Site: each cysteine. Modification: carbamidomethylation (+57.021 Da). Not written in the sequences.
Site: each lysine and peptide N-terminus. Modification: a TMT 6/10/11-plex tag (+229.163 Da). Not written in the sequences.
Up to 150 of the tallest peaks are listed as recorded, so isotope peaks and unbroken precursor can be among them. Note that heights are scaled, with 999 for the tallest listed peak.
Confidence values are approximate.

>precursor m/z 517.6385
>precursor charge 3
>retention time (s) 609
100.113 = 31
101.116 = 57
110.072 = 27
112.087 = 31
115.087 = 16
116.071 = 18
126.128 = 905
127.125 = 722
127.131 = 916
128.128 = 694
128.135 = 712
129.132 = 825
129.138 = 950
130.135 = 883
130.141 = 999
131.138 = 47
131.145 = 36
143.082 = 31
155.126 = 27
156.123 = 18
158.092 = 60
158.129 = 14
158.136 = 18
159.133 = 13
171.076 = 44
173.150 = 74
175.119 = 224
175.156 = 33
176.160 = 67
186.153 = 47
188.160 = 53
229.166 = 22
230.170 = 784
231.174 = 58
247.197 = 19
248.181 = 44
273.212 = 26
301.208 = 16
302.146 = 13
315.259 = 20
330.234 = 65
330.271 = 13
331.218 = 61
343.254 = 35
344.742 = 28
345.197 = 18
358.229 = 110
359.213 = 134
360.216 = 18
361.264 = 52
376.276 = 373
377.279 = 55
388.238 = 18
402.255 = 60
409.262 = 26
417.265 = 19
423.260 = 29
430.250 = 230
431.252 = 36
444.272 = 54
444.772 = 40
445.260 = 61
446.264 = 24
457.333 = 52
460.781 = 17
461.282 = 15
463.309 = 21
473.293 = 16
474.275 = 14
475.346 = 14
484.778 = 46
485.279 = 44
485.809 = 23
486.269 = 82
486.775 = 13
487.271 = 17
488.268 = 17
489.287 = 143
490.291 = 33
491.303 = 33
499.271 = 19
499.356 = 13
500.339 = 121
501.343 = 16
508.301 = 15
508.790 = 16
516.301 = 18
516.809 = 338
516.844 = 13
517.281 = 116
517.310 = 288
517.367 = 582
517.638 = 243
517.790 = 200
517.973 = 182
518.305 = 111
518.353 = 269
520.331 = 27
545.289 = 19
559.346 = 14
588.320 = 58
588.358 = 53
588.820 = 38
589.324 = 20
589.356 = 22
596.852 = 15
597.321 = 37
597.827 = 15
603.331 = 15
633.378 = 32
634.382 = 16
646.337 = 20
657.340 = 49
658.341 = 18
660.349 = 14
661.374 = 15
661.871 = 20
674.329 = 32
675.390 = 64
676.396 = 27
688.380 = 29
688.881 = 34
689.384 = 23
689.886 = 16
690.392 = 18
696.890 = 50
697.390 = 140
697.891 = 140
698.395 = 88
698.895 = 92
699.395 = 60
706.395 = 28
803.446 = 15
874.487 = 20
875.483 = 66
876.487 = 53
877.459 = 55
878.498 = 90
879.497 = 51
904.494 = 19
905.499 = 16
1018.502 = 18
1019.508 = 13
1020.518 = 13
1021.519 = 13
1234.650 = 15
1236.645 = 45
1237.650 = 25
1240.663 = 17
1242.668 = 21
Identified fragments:
* 126.128 = reporter ion
* 127.125 = reporter ion
* 127.131 = reporter ion
* 128.128 = reporter ion
* 128.135 = reporter ion
* 129.132 = reporter ion
* 129.138 = reporter ion
* 130.135 = reporter ion
* 130.141 = reporter ion
* 131.138 = reporter ion
* 131.145 = reporter ion
* 230.170 = whole tag
* 231.174 = whole tag 13C
* 331.218 = a1
* 359.213 = b1
* 360.216 = b1 13C
* 376.276 = y1
* 377.279 = y1 13C
* 423.260 = b3^2
* 473.293 = y2-H2O
* 474.275 = y2-NH3
* 491.303 = y2
* 517.638 = prec^3
* 517.973 = prec^3 13C
* 518.305 = prec^3 13C2
* 588.320 = b6^2
* 588.820 = b6^2 13C
* 589.324 = b6^2 13C2
* 596.852 = y6^2
* 688.380 = y4-H2O
* 689.384 = y4-H2O 13C
* 690.392 = y4-H2O 13C2
* 706.395 = y4
Interpretation: EKESQDK
Estimated probability: 0.85
Modified residues: only the fixed ones | Calculated mass: 1549.8920 Da | Precursor error: +1.1 ppm | Share of listed intensity explained: 62% | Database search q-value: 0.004 | Species: Homo sapiens | Stretches of unproven order: K2-E3, S4-Q5

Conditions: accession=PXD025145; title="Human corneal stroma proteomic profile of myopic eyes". Sample organism: Homo sapiens. Proteolysis: trypsin. The instrument was Q Exactive, and the fragmentation method was HCD.